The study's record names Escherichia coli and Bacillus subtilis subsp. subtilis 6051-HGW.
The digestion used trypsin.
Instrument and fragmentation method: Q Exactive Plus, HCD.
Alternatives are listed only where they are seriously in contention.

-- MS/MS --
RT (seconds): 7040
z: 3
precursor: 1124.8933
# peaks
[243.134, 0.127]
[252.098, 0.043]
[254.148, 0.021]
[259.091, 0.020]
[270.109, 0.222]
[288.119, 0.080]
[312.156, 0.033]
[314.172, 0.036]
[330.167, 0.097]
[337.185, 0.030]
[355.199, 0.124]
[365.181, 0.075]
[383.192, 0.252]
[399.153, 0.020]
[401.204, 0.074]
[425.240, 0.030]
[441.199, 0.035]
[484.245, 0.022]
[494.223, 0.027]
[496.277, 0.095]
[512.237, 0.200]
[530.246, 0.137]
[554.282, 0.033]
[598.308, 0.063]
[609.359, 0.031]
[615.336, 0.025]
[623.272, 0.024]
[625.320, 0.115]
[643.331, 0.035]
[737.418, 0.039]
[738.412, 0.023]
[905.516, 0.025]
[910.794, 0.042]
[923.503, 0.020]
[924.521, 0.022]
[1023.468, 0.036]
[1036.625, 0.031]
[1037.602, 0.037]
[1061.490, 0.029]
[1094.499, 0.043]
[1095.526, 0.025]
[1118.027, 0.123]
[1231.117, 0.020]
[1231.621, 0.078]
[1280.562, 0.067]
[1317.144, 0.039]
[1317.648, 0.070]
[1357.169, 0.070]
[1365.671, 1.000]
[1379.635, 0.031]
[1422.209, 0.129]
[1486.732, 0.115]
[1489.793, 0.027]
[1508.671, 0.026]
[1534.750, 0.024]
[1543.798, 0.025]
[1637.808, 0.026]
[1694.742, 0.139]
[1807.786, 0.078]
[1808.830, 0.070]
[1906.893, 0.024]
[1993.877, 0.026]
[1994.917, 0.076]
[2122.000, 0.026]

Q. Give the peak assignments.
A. 1365.671 y25^2+; 383.192 b4-18; 270.109 b3-18; 512.237 y8^2+; 1694.742 y15; 530.246 b5; 1422.209 y26^2+; 243.134 int IE; 1118.027 y20^2+; 1486.732 y27^2+; 625.320 b6-18; 330.167 int SIE; 496.277 int PGDLI; 288.119 b3; 401.204 b4; 1357.169 y25-17^2+; 1317.648 y24^2+ isotope; 1280.562 y11; 1094.499 y9; 1317.144 y24^2+; 1023.468 y8; 643.331 b6; 312.156 int SIE-18; 1379.635 y12; 609.359 int PGDLIL; 1061.490 y19^2+; 1508.671 y13; 2122.000 y19; 615.336 a6; 1906.893 y17; 1534.750 y28-17^2+; 623.272 y4; 259.091 int EE; 1231.117 y22^2+

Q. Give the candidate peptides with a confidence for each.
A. EASIELPGDLILQSVIGEEVGEAGTLEC(+57.02)C(+57.02)KR (confident)

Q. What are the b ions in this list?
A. b3, b4, b5 and b6.